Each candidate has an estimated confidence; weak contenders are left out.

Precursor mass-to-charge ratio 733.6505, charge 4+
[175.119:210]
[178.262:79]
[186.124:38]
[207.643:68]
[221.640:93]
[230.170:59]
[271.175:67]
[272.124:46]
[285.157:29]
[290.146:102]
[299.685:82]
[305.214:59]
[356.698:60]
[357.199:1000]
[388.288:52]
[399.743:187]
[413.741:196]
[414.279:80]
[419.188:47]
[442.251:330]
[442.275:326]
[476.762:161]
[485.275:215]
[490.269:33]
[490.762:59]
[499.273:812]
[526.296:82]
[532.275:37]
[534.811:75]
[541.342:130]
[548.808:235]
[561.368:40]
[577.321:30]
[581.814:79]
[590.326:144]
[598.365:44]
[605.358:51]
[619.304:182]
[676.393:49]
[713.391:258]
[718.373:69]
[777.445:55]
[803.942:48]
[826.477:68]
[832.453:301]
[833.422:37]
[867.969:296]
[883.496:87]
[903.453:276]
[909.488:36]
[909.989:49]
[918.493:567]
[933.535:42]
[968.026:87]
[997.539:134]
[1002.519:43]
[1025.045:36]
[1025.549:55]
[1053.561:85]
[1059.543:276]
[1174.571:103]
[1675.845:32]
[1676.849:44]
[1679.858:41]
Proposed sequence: (tmtpro)-HVGDLGNVTAGK(tmtpro)DGVANVSIEDR
Reliability: near certain
Other contenders: n/a
Modifications: a TMTpro tag on the N-terminus and a TMTpro tag on K12
Calculated monoisotopic mass: 2930.5707 Da
Mass error: +0.8 ppm
Explained intensity: 84%
Cleavages seen: 21 of 22
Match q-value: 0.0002
Taxon: Mus musculus
Residues whose order the peaks leave open: A16-N17
Fragment assignments:
[175.119:210] (y1)
[178.262:79] (n/a)
[186.124:38] (n/a)
[207.643:68] (n/a)
[221.640:93] (b1++)
[230.170:59] (n/a)
[271.175:67] (b2++)
[272.124:46] (int. VGD)
[285.157:29] (int. LGN)
[290.146:102] (y2)
[299.685:82] (b3++)
[305.214:59] (whole tag)
[356.698:60] (n/a)
[357.199:1000] (b4++)
[388.288:52] (n/a)
[399.743:187] (n/a)
[413.741:196] (b5++)
[414.279:80] (a1)
[419.188:47] (y3)
[442.251:330] (b6++)
[442.275:326] (b1)
[476.762:161] (n/a)
[485.275:215] (n/a)
[490.269:33] (b7-H2O++)
[490.762:59] (b7-NH3++)
[499.273:812] (b7++)
[526.296:82] (n/a)
[532.275:37] (y4)
[534.811:75] (n/a)
[541.342:130] (b2)
[548.808:235] (b8++)
[561.368:40] (int. AGK(tmtpro))
[577.321:30] (n/a)
[581.814:79] (n/a)
[590.326:144] (b9-H2O++)
[598.365:44] (b3)
[605.358:51] (int. GK(tmtpro)D)
[619.304:182] (y5)
[676.393:49] (int. AGK(tmtpro)D)
[713.391:258] (b4)
[718.373:69] (y6)
[777.445:55] (n/a)
[803.942:48] (y12++)
[826.477:68] (b5)
[832.453:301] (y13++)
[833.422:37] (n/a)
[867.969:296] (y14++)
[883.496:87] (b6)
[903.453:276] (y8)
[909.488:36] (y15-H2O++)
[909.989:49] (y15-H2O++ iso1)
[918.493:567] (y15++)
[933.535:42] (n/a)
[968.026:87] (y16++)
[997.539:134] (b7)
[1002.519:43] (y9)
[1025.045:36] (y17++)
[1025.549:55] (y17++ iso1)
[1053.561:85] (y18++)
[1059.543:276] (y10)
[1174.571:103] (y11)
[1675.845:32] (n/a)
[1676.849:44] (n/a)
[1679.858:41] (n/a)

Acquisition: The material is from Mus musculus. Sample conditions: material: heart. Enzyme used for proteolysis: trypsin. Acquisition: HCD on Orbitrap Fusion Lumos.